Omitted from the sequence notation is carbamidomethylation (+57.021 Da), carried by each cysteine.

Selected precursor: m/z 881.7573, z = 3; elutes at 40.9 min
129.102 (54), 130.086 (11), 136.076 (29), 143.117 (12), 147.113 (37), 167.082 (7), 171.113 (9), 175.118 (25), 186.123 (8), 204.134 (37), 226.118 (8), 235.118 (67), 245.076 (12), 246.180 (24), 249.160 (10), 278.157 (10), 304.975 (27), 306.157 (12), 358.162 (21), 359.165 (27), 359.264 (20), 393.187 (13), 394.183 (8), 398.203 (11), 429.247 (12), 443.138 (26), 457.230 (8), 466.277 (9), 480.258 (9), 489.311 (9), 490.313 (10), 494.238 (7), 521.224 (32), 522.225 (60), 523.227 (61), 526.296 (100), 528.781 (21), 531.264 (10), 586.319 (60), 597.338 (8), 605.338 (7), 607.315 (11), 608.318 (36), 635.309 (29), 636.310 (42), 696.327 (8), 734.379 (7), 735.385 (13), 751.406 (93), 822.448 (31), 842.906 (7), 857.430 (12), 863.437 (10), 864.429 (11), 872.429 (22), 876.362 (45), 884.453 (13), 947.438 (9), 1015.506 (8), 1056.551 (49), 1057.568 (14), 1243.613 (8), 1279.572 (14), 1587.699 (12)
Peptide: PN[Deamidated]DDTFGKPSTPTEVPHAPGAPPQGK (0.85)
Molecular formula: C116H175N31O40
Monoisotopic mass: 2642.2613 Da
Mass error: -4.2 ppm
Matched intensity: 46%
Order taken from the database: P1-D4, T5-K8, P9-V15, P19-G20, P23-Q24
Assigned peaks: 129.102 = y1-H2O; 130.086 = y1-NH3; 147.113 = y1; 186.123 = y2-H2O; 204.134 = y2; 226.118 = int(APG); 306.157 = int(PHA); 429.247 = y4; 443.138 = b4; 480.258 = y10(2+); 522.225 = b10-NH3(2+); 526.296 = y5; 528.781 = y11(2+); 531.264 = int(PHAPGA); 597.338 = y6; 734.379 = y8-NH3; 751.406 = y8; 822.448 = y9; 876.362 = b8; 884.453 = y18(2+); 1056.551 = y11; 1587.699 = b15

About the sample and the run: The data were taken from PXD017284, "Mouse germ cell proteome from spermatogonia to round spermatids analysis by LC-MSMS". Organism(s): Mus musculus. Proteins were subjected to digestion with trypsin. Data were collected with HCD fragmentation on Q Exactive HF.